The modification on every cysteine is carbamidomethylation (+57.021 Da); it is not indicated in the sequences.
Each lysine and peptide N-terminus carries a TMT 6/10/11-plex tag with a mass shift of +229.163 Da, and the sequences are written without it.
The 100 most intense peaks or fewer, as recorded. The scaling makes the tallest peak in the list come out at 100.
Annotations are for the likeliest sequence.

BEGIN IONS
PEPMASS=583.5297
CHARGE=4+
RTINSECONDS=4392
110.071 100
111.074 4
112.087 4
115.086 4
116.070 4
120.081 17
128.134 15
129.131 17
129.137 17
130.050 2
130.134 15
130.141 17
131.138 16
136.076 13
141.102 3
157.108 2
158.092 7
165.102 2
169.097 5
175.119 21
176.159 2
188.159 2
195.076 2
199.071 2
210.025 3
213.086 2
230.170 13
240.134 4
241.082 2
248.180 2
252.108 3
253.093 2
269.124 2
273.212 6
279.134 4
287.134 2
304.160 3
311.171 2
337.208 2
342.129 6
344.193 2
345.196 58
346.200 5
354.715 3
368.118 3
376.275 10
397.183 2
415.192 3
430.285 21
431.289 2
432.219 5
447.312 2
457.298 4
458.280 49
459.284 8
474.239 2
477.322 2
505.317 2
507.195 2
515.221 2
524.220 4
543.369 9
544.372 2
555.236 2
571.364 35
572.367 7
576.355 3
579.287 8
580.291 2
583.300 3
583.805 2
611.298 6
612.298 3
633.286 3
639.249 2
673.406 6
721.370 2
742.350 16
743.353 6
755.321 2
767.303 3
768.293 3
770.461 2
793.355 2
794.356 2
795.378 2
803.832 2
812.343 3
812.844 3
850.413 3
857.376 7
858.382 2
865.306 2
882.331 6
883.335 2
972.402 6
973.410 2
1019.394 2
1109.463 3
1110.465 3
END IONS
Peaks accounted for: 110.071 = immonium H, 111.074 = immonium H isotope, 112.087 = immonium R-NH3, 120.081 = immonium F, 128.134 = tag reporter, 129.131 = tag reporter, 129.137 = tag reporter, 130.134 = tag reporter, 130.141 = tag reporter, 131.138 = tag reporter, 136.076 = immonium Y, 157.108 = y1-H2O, 158.092 = y1-NH3, 175.119 = y1, 230.170 = cleaved tag, 252.108 = HN internal, 253.093 = HD internal, 287.134 = y2-NH3, 304.160 = y2, 345.196 = b1, 346.200 = b1 isotope, 354.715 = b4 2+, 368.118 = HDD internal, 415.192 = y3-NH3, 430.285 = a2, 431.289 = a2 isotope, 432.219 = y3, 458.280 = b2, 459.284 = b2 isotope, 515.221 = NEDR internal, 524.220 = DRHD internal, 543.369 = a3, 544.372 = a3 isotope, 555.236 = y8 2+, 571.364 = b3, 572.367 = b3 isotope, 579.287 = y4, 580.291 = y4 isotope, 633.286 = y9 2+, 742.350 = y5, 743.353 = y5 isotope, 755.321 = y11 2+, 795.378 = b11 2+, 803.832 = y12-NH3 2+, 812.343 = y12 2+, 812.844 = y12 2+ isotope, 857.376 = y6, 858.382 = y6 isotope, 972.402 = y7, 973.410 = y7 isotope, 1109.463 = y8, 1110.465 = y8 isotope
Peptide candidates:
  DLLHNEDRHDDYFQER, probability 0.99
Monoisotopic mass: 2330.0879 Da
Error: +0.8 ppm
Protein's organism: Homo sapiens
Precursor neutral mass: 2330.090 Da

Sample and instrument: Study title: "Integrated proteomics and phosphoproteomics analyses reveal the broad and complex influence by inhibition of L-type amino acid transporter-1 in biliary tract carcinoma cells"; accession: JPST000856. The sample was obtained from Homo sapiens. Experimental condition: strain: KKU-213; material: biliary tract cancer cells; extract: whole proteome. Proteins were proteolysed with trypsin. Which instrument? Q Exactive.